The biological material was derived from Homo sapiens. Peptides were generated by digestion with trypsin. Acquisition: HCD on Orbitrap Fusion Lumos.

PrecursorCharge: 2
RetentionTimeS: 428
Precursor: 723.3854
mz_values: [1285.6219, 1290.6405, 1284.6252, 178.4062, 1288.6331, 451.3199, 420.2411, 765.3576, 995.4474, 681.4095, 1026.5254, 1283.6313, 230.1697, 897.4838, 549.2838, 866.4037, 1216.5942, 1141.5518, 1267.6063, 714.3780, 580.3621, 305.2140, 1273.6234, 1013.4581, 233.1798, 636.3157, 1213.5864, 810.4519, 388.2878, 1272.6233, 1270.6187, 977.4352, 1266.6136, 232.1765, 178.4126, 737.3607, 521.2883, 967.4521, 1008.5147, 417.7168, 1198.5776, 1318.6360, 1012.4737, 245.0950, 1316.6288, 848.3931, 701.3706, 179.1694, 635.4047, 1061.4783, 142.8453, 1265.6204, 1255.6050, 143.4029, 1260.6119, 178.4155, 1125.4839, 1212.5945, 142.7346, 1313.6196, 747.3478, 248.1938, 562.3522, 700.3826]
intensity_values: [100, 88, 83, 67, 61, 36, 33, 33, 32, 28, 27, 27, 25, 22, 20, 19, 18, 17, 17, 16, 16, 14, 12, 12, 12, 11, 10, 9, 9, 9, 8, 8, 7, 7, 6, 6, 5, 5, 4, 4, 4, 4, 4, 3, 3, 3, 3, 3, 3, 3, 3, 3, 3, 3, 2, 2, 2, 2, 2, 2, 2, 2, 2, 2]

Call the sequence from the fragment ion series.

Precursor m/z 723.3854 at 2+ works out to 1444.756 Da neutral mass.

y series, C-terminal end first, starting from the mass of water plus a proton (19.018):
y1 451.3199: +432.3021 = K(+304.21)
y2 580.3621: +129.0422 = E
y3 681.4095: +101.0474 = T
y4 810.4519: +129.0424 = E
y5 897.4838: +87.0319 = S
y6 1026.5254: +129.0416 = E
The last y ion falls 419.24 short of MH+, which corresponds to D with the terminal +304.21

b series, reading in from the N-terminus, initial value a proton (1.007):
b1 420.2411: +419.2338 = D with the terminal +304.21
b2 549.2838: +129.0427 = E
b3 636.3157: +87.0319 = S
b4 765.3576: +129.0419 = E
b5 866.4037: +101.0461 = T
b6 995.4474: +129.0437 = E
The whole peptide (MH+ - H2O) lies 432.31 above the last b ion, matching K(+304.21)

This spectrum was matched to [TMTpro]-DESETEK[TMTpro], which has a computed mass of 1444.754 Da.

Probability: 0.99
Fragment ions: 305.2140 -> cleaved tag, 420.2411 -> b1, 451.3199 -> y1, 521.2883 -> a2, 549.2838 -> b2, 562.3522 -> y2-H2O, 580.3621 -> y2, 636.3157 -> b3, 681.4095 -> y3, 714.3780 -> p-H2O++, 737.3607 -> a4, 747.3478 -> b4-H2O, 765.3576 -> b4, 810.4519 -> y4, 848.3931 -> b5-H2O, 866.4037 -> b5, 897.4838 -> y5, 967.4521 -> a6, 977.4352 -> b6-H2O, 995.4474 -> b6, 1008.5147 -> y6-H2O, 1026.5254 -> y6